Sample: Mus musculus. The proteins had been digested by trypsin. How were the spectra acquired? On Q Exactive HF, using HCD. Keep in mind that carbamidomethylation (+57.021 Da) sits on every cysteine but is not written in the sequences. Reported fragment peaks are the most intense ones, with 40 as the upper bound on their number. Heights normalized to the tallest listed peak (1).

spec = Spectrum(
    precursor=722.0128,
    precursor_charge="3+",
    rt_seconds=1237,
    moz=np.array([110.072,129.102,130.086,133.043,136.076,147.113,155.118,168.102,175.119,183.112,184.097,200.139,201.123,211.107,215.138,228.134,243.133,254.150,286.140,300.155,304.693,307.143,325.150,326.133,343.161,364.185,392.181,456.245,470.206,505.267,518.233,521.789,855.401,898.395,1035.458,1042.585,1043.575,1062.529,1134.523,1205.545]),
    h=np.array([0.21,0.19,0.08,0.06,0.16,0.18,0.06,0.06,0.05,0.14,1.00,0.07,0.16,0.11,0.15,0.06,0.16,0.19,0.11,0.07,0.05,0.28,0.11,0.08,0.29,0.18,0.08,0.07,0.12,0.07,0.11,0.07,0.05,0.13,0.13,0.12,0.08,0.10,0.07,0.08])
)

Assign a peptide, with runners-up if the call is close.
K[Succinyl]NLDSTTVAVHGEEIYCK - very high

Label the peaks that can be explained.
mz,ion
110.072,imm. H
129.102,y1-H2O
130.086,y1-NH3
133.043,imm. C(cam)
136.076,imm. Y
147.113,y1
200.139,int NL-CO
201.123,a1
215.138,int EI-CO
228.134,int NL
243.133,int EI
286.140,b4(2+)
307.143,y2
325.150,b2-H2O
326.133,b2-NH3
343.161,b2
456.245,b3
470.206,y3
518.233,y8(2+)
898.395,y7
1035.458,y8
1134.523,y9

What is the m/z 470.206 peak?
You are looking at y3 at m/z 470.206, which corresponds to the last 3 residues (YCK), charge 1+.

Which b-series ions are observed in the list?
b2, b3 and b4.

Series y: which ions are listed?
y1, y2, y3, y7, y8 and y9.